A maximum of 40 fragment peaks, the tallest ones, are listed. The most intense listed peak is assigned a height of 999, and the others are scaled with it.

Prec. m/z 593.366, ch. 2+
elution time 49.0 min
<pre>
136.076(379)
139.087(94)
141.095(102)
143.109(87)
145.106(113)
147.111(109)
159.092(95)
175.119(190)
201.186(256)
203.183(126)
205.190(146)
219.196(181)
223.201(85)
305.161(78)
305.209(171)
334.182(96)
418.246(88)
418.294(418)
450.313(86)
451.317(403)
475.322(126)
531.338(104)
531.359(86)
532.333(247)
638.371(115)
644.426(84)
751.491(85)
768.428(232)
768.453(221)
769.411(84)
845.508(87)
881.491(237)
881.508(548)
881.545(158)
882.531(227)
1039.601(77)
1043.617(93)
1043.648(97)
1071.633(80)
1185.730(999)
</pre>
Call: (+304.21)-LGYLLFR 95%
PTMs: an iTRAQ 8-plex tag on the N-terminus
Calculated monoisotopic mass: 1184.7224 Da
Intensity explained: 37%
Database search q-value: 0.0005
Protein: G protein-coupled receptor kinase (GRK2, A0ABI7YKR1)
Protein positions: 63-69
Species: Felis catus
Observed mass: 1184.717 Da
Order taken from the database: L4-F6
Fragment ions: imm. Y at 136.08; y1 at 175.12; y2-NH3 at 305.16; y3-NH3 at 418.25; b1 at 418.29; b2 at 475.32; y4-NH3 at 531.34; b3 at 638.37; y6 at 768.45; prec at 1185.73

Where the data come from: Organism: Felis catus. Recorded for this sample: time: 7 days post-infection. Digest: trypsin. The instrument in this experiment was TripleTOF 5600.